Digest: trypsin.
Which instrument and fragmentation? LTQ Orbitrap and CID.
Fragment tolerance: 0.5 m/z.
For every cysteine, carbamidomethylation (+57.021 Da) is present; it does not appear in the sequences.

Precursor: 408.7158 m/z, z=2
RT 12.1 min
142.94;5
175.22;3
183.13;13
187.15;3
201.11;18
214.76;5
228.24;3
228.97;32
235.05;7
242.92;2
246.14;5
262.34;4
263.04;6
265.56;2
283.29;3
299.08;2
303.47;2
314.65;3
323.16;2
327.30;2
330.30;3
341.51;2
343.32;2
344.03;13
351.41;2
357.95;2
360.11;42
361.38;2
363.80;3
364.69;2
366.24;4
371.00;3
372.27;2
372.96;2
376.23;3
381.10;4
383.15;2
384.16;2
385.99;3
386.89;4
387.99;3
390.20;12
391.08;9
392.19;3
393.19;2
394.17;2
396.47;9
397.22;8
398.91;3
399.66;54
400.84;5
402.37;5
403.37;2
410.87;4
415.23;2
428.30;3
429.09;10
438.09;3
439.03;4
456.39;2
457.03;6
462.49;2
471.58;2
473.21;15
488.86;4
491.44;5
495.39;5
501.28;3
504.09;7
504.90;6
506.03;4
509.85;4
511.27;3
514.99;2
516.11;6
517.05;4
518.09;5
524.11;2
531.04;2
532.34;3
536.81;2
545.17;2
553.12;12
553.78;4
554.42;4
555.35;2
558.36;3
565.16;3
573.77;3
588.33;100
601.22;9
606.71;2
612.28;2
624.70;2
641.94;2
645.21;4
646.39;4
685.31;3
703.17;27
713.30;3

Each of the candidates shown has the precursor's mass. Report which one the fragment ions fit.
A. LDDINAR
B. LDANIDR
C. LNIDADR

Option A.

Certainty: 0.99
Fragment assignments: 201.11 (a2); 228.97 (b2); 246.14 (y2); 344.03 (b3); 360.11 (y3); 399.66 (parent-H2O++); 429.09 (a4); 473.21 (y4); 553.12 (b5-H2O); 588.33 (y5); 703.17 (y6)